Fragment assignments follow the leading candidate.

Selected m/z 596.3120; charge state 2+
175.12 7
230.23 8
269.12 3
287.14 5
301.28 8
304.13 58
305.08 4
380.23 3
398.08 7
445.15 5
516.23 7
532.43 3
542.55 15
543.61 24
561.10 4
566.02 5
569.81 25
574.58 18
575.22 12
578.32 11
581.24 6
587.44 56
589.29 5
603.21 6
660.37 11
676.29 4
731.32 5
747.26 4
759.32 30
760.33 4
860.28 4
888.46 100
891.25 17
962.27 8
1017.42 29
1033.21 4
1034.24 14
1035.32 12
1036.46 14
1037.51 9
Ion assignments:
175.12  y1
304.13  y2
532.43  y4
589.29  y5
676.29  y6
747.26  y7
891.25  y9
301.28  b1
445.15  b3
516.23  b4
603.21  b5
660.37  b6
759.32  b7
888.46  b8
1017.42  b9
287.14  y2-NH3
575.22  a5
731.32  a7
587.44  precursor-H2O^2+
760.33  b7 M+1
Call: (tmt)-AGSASGVEER, very high, 99%
Molecular formula: C45[13C]4H83N14[15N]O19
Theoretical neutral mass: 1190.6094 Da
Intensity explained: 66%
Cleavages seen: 8 of 9
Taxon: Mus musculus
Precursor neutral mass: 1190.609 Da

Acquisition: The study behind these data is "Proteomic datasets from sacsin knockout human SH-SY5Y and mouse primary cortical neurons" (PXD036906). The sample was prepared from Mus musculus. Cleavage enzyme: trypsin. The spectra were recorded with CID fragmentation. Fragment tolerance: 0.5 m/z.